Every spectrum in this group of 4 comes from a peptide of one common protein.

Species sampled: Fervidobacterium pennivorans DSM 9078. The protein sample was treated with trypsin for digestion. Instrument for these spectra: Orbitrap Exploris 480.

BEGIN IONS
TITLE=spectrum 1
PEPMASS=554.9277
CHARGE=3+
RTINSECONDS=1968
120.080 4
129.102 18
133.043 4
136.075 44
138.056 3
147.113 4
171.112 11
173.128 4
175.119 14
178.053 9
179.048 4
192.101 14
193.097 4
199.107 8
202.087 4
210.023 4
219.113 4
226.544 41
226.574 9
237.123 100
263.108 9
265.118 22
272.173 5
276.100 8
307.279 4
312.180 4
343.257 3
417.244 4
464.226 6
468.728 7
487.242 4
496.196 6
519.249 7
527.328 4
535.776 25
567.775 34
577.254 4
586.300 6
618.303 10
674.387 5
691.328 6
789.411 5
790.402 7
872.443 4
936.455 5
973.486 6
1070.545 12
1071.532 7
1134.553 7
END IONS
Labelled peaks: 175.119 [y1]; 417.244 [y3]; 674.387 [y5]; 789.411 [y6]; 936.455 [y7]; 468.728 [y7++]; 519.249 [y8++]; 1134.553 [y9]; 567.775 [y9++]; 618.303 [y10++]; 265.118 [b2]; 527.328 [y4-H2O]; 872.443 [y7-CH4SO]; 1070.545 [y9-CH4SO]; 535.776 [y9-CH4SO++]; 586.300 [y10-CH4SO++]; 691.328 [y11-NH3++]; 237.123 [a2]; 171.112 [internal-TP-CO]; 199.107 [internal-TP]; 136.075 [immonium Y]
Best match: TYYTPTM(+15.99)DEKLER
ID confidence: high
Also possible: n/a

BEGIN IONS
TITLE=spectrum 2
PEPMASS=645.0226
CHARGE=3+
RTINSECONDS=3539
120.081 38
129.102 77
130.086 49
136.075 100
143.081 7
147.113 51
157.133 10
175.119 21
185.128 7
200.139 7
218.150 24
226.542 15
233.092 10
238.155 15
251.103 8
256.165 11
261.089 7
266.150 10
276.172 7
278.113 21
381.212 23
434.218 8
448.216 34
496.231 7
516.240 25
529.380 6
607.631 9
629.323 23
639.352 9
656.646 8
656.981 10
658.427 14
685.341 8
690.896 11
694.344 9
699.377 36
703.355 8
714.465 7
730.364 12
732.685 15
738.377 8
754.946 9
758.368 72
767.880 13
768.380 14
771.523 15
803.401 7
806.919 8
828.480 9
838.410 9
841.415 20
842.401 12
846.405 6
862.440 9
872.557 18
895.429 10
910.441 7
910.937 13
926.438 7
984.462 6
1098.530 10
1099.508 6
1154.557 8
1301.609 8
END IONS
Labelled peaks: 175.119 [y1]; 529.380 [y4]; 658.427 [y5]; 872.557 [y7]; 690.896 [y11++]; 754.946 [y12++]; 828.480 [y13++]; 278.113 [b2]; 200.139 [y3-NH3++]; 261.089 [b2-NH3]; 629.323 [b10-H2O++]; 806.919 [b13-H2O++]; 639.352 [precursor-NH3+++]; 120.081 [immonium F]; 136.075 [immonium Y]
Best match: YNFKIEEHTLEILKR
ID confidence: high
Also possible: n/a

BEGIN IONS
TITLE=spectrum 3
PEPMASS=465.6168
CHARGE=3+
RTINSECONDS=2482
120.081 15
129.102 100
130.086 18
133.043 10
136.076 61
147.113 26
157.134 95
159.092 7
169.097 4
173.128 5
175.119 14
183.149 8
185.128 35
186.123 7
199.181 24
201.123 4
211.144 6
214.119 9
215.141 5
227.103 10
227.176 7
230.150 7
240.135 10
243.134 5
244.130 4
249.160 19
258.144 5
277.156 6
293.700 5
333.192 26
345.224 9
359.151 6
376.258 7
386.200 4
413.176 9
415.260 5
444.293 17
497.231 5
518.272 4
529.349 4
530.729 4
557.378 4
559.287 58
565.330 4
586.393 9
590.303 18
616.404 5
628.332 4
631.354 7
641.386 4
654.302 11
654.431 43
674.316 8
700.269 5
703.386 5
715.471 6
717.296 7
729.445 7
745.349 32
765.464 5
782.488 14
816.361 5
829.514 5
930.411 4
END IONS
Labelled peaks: 175.119 [y1]; 345.224 [y3]; 444.293 [y4]; 557.378 [y5]; 654.431 [y6]; 782.488 [y7]; 641.386 [y11++]; 227.176 [b2]; 765.464 [y7-NH3]; 199.181 [a2]
Best match: ILEEKQPLVAVR
ID confidence: high
Also possible: n/a

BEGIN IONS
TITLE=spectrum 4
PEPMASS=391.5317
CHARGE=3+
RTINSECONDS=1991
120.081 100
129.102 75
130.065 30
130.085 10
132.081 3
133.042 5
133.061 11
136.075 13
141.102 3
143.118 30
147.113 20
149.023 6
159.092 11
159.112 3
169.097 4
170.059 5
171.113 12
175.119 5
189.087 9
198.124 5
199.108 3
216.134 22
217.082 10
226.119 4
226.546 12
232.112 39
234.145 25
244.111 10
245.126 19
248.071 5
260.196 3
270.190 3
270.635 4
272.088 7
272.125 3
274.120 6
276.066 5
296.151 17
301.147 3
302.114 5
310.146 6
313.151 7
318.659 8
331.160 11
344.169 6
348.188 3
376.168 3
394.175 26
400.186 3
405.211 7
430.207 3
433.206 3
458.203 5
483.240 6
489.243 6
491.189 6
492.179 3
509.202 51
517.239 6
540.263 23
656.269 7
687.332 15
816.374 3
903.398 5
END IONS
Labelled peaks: 175.119 [y1]; 483.240 [y5]; 540.263 [y6]; 270.635 [y6++]; 687.332 [y7]; 344.169 [y7++]; 816.374 [y8]; 903.398 [y9]; 171.113 [b2]; 143.118 [a2]; 120.081 [immonium F]
Best match: GLVSEFGGGGHR
ID confidence: high
Also possible: n/a
Probably co-isolated: SKDWFDC(+57.02)SK, 3+, precursor 391.51. Ions: 147.113 [y1]; 216.134 [b2]; 234.145 [y2]; 331.160 [b3]; 394.175 [y3]; 509.202 [y4]; 517.239 [b4]; 656.269 [y5]

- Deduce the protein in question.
  tRNA nucleotidyltransferase/poly(A) polymerase (Ferpe_1431, H9UDA9).

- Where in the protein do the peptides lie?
  GLVSEFGGGGHR (278-289), YNFKIEEHTLEILKR (639-653), ILEEKQPLVAVR (675-686), TYYTPTMDEKLER (701-713).

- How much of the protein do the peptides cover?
  52 of 891 residues, which is 6%.